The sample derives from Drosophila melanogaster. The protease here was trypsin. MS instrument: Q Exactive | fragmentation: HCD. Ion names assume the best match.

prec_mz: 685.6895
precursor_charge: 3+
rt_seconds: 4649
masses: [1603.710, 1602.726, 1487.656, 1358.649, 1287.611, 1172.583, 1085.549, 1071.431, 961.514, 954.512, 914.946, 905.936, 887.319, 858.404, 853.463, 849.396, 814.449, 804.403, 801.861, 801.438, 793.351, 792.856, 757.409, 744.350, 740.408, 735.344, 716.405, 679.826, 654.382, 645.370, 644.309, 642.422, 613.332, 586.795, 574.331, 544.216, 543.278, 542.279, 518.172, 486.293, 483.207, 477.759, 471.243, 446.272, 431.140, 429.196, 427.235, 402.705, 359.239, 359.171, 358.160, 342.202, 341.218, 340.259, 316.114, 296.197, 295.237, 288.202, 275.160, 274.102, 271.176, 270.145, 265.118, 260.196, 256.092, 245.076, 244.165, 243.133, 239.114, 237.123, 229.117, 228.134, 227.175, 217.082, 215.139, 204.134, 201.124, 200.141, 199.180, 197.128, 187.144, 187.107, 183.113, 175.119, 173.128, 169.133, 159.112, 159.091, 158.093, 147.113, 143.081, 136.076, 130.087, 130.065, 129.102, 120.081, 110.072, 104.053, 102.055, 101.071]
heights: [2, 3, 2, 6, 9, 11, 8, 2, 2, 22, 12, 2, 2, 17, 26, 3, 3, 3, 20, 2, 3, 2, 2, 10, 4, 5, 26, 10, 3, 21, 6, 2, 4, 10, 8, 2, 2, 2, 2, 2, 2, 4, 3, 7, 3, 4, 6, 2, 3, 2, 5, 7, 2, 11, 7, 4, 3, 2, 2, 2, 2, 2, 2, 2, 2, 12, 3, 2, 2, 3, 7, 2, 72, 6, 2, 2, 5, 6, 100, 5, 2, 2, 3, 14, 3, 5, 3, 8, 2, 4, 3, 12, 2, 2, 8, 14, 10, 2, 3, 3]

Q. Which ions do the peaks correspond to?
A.
175.12,y1
288.20,y2
359.24,y3
446.27,y4
574.33,y5
645.37,y6
716.41,y7
853.46,y8
427.24,y8++
954.51,y9
477.76,y9++
1085.55,y10
543.28,y10++
1172.58,y11
586.80,y11++
1287.61,y12
644.31,y12++
1358.65,y13
679.83,y13++
744.35,y14++
1602.73,y15
801.86,y15++
858.40,y16++
914.95,y17++
227.18,b2
340.26,b3
158.09,y1-NH3
271.18,y2-NH3
735.34,y14-H2O++
792.86,y15-H2O++
793.35,y15-NH3++
849.40,y16-H2O++
905.94,y17-H2O++
199.18,a2
143.08,int(AA)
201.12,int(LD-CO)
217.08,int(DE-CO)
229.12,int(LD)
239.11,int(TH)
245.08,int(DE)
256.09,int(ADS-H2O)
274.10,int(ADS)
316.11,int(DEA)
342.20,int(ILD)
358.16,int(LDE)
429.20,int(LDEA)
431.14,int(DEAD)
471.24,int(ILDE)
101.07,imm(Q)
102.06,imm(E)
104.05,imm(M)
110.07,imm(H)

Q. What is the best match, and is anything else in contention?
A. IIILDEADSMTHAAQSALR (confidence 99%)

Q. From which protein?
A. Replication factor C subunit 2 (Rfc37, Q9VX15), residues 137 to 155.

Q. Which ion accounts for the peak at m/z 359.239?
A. m/z 359.239 represents y3, namely the last 3 residues (ALR), charge 1+.

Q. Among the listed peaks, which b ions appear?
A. b2 and b3.